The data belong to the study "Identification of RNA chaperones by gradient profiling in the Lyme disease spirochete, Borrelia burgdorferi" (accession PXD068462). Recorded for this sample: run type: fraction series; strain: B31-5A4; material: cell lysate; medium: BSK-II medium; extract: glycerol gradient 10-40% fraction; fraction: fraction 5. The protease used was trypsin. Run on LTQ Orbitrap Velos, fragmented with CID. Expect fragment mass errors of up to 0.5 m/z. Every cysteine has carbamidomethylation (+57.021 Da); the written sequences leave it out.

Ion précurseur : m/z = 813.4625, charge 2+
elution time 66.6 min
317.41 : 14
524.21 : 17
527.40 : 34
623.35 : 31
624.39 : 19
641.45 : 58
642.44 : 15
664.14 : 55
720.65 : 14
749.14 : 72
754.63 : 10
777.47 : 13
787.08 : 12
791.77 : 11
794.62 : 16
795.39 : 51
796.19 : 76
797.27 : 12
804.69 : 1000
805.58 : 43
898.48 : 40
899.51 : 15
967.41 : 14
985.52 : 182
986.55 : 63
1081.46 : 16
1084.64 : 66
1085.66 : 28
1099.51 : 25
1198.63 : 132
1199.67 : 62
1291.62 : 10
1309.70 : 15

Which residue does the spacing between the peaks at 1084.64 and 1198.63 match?
Measured gap 113.99 versus residue mass 114.04: a match to asparagine (N).

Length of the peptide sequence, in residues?
It contains 16 residues.

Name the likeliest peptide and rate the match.
1. EGLKNVSSGINPIGIK, probability 99%

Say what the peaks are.
527.40 y5 | 664.14 y13++ | 749.14 y15++ | 804.69 prec-H2O++ | 898.48 y9 | 899.51 y9 M+1 | 985.52 y10 or b10 | 1084.64 y11 | 1085.66 y11 M+1 | 1099.51 b11 | 1198.63 y12 | 1199.67 y12 M+1